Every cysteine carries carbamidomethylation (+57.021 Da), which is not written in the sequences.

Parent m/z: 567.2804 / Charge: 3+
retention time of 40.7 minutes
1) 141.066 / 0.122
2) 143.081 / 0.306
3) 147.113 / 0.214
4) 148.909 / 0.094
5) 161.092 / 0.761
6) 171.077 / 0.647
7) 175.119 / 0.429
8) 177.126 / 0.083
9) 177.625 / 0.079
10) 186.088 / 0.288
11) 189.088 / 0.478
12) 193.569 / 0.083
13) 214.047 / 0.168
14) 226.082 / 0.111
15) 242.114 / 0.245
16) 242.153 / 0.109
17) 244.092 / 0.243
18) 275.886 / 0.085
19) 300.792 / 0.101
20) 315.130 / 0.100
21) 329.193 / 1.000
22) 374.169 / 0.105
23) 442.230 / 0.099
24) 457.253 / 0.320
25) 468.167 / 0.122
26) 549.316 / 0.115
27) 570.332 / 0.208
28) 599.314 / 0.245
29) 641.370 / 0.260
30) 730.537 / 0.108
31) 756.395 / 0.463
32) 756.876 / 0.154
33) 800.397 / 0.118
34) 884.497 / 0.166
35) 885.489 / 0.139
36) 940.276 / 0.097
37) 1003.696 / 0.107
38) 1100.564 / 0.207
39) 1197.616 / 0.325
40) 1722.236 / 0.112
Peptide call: TSANEPSEKDALQPGR
Reliability: confident, 99%
Chemical formula: C69H114N22O28
Bond coverage: 11 of 15
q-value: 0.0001
Protein: Fructose-1,6-bisphosphatase 1 (Fbp1, P19112)
Protein's organism: Rattus norvegicus
Observed mass: 1698.819 Da
Matched peaks:
ion	m/z
a2	161.092
b2-H2O	171.077
y1	175.119
internal-AN	186.088
b2	189.088
internal-NE-H2O	226.082
b3-H2O	242.114
internal-NE	244.092
internal-ANE	315.130
y3	329.193
b4	374.169
internal-PSEK	442.230
y4	457.253
y5	570.332
y11²⁺	599.314
y6	641.370
y7	756.395
y8	884.497
y10	1100.564
y11	1197.616

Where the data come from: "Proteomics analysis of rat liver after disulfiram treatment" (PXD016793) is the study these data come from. Species of origin: Rattus norvegicus. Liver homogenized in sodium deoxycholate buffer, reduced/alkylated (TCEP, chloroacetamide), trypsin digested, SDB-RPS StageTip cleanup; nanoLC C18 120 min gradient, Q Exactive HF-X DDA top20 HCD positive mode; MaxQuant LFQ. Conditions of this sample: strain: Sprague-Dawley; material: liver; treatment: disulfiram; dose: 100 mg/kg body weight; medium: standard diet; time: 12 weeks. Digest: trypsin. Fragmentation technique: HCD.